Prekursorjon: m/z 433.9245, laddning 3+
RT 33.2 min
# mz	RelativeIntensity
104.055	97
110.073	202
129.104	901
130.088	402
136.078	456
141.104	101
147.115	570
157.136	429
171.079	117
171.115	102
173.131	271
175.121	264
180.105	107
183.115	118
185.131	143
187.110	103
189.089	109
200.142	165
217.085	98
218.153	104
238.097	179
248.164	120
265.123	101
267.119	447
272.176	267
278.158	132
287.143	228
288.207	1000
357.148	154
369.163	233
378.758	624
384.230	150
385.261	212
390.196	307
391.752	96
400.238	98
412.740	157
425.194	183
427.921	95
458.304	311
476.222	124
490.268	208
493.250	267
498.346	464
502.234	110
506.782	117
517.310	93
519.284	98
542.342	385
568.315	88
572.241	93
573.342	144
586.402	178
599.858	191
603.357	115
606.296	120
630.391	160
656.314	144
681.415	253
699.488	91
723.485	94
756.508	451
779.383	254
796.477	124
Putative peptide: TDKRPVLSDLR
Certainty: 99%
Modified residues: none; Calculated mass: 1298.7306 Da; Mass error: +16.1 ppm; Share of listed intensity explained: 19%; Cleavages seen: 7 of 10; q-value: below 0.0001; Precursor neutral mass: 1298.752 Da; Order not fixed by the main ion series: K3-R4, P5-V6, S8-D9
Peak assignments: y1 = 175.12 | y2 = 288.21 | y4 = 490.27 | y5 = 603.36 | y7^2 = 400.24 | y9^2 = 542.34 | y10^2 = 599.86 | b2 = 217.09 | b9^2 = 506.78 | a2 = 189.09 | parent-H2O^3 = 427.92

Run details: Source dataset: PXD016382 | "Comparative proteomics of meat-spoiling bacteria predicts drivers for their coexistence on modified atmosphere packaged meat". Sample conditions: material: bacterial cells; medium: meat simulation medium; time: exponential growth phase. Protease for the digest: trypsin. Instrument: Q Exactive HF-X; fragmentation: HCD.